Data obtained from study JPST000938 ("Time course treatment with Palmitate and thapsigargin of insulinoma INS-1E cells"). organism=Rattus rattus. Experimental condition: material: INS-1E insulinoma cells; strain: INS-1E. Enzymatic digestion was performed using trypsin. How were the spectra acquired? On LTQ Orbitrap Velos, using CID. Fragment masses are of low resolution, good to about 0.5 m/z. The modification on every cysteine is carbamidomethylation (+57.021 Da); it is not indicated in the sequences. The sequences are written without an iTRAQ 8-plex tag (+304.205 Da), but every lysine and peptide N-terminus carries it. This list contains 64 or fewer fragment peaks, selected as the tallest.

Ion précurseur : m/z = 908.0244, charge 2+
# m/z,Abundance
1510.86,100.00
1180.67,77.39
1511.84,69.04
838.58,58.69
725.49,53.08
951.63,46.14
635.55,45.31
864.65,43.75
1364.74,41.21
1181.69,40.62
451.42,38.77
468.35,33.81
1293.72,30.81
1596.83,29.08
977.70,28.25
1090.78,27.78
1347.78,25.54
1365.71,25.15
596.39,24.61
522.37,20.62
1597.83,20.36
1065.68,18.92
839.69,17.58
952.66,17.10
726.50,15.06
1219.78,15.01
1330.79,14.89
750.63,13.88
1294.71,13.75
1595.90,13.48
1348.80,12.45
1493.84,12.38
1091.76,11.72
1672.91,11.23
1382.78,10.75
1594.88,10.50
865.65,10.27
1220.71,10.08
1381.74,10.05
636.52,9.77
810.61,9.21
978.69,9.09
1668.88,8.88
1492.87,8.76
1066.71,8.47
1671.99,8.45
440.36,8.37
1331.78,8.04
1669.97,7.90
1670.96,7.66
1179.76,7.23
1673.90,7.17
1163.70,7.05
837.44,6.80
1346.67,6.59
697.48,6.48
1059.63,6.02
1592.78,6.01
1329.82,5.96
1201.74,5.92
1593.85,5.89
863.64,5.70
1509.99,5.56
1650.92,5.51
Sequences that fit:
1) YQELINDIAK	near certain, 99%
Modifications: only the fixed ones
Formula: C68[13C]14H135N19[15N]2O24
Calculated monoisotopic mass: 1814.0399 Da
Explained intensity: 70%
Bonds covered: 9 of 9
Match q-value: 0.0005
Protein match: IQ motif containing GTPase activating protein 1 (Iqgap1, A0A8I6AJK7)
Fragment ions: 451.42 -> y_1; 522.37 -> y_2; 635.55 -> y_3; 750.63 -> y_4; 864.65 -> y_5; 977.70 -> y_6; 1090.78 -> y_7; 1219.78 -> y_8; 468.35 -> b_1; 596.39 -> b_2; 725.49 -> b_3; 838.58 -> b_4; 951.63 -> b_5; 1065.68 -> b_6; 1180.67 -> b_7; 1293.72 -> b_8; 1364.74 -> b_9; 1201.74 -> y_8-H2O; 1329.82 -> y_9-H2O; 1330.79 -> y_9-NH3; 1163.70 -> b_7-NH3; 1346.67 -> b_9-H2O; 440.36 -> a_1; 697.48 -> a_3; 810.61 -> a_4; 1347.78 -> y_9 or b_9-NH3; 636.52 -> y_3 M+1; 726.50 -> b_3 M+1; 839.69 -> b_4 M+1; 865.65 -> y_5 M+1; 952.66 -> b_5 M+1; 978.69 -> y_6 M+1; 1066.71 -> b_6 M+1; 1091.76 -> y_7 M+1; 1181.69 -> b_7 M+1; 1220.71 -> y_8 M+1; 1294.71 -> b_8 M+1; 1331.78 -> y_9-NH3 M+1; 1365.71 -> b_9 M+1